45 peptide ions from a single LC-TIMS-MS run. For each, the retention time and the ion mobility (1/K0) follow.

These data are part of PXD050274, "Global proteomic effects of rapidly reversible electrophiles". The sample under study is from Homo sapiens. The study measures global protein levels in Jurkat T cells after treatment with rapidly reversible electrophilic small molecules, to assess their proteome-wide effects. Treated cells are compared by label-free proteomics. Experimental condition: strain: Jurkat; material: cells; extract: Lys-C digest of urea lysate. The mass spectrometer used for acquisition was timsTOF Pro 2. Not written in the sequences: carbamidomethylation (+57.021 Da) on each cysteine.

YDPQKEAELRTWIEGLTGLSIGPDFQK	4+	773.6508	49.1	0.980
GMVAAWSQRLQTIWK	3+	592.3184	41.4	0.811
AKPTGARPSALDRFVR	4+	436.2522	23.1	0.782
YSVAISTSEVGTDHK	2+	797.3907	25.2	1.063
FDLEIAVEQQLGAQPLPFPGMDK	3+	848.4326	51.3	0.910
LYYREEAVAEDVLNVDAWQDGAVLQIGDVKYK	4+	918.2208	45.3	1.122
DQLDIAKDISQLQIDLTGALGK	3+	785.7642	54.3	1.003
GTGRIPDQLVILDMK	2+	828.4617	37.4	1.078
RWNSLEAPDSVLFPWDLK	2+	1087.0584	45.9	1.210
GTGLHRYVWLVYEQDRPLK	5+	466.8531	32.7	0.775
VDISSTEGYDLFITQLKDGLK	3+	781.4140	45.9	1.010
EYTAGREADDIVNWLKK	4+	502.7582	36.0	0.790
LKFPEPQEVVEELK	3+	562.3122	39.5	0.834
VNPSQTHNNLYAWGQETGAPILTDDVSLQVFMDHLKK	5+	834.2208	45.4	1.009
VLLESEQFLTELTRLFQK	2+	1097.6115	54.9	1.265
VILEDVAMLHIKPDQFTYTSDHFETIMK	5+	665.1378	42.4	0.932
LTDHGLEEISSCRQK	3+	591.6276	21.7	0.858
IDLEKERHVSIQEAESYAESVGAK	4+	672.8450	33.5	0.933
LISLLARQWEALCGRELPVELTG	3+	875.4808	47.6	0.952
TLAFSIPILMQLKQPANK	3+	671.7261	46.2	0.935
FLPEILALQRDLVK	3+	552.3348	44.5	0.833
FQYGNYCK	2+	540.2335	23.2	0.832
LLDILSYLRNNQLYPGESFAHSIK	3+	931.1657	47.0	1.100
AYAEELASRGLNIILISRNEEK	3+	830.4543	40.0	1.060
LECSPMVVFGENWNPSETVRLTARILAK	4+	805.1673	47.9	1.018
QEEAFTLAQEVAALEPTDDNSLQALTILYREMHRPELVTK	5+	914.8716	50.4	1.075
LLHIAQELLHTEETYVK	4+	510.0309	38.8	0.833
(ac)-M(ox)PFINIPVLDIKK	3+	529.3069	36.6	0.826
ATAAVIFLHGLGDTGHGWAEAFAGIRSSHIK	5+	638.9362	42.4	0.865
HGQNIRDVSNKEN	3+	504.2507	12.7	0.756
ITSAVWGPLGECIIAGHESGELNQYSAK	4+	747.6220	40.8	0.963
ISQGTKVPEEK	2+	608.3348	15.4	0.887
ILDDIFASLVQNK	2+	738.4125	46.9	1.010
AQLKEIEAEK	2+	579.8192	18.9	0.860
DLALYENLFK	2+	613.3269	44.9	0.918
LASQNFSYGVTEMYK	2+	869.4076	34.0	1.059
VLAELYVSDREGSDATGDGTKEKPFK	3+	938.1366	27.3	1.033
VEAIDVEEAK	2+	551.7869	24.4	0.874
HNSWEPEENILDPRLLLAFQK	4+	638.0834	45.4	0.861
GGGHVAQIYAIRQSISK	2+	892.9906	26.2	1.132
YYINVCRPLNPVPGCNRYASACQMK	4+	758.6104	31.0	0.982
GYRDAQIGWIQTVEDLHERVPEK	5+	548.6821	36.9	0.816
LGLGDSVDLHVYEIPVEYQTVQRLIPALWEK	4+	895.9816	52.1	1.077
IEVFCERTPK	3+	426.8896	24.3	0.738
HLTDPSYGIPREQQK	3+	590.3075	21.8	0.896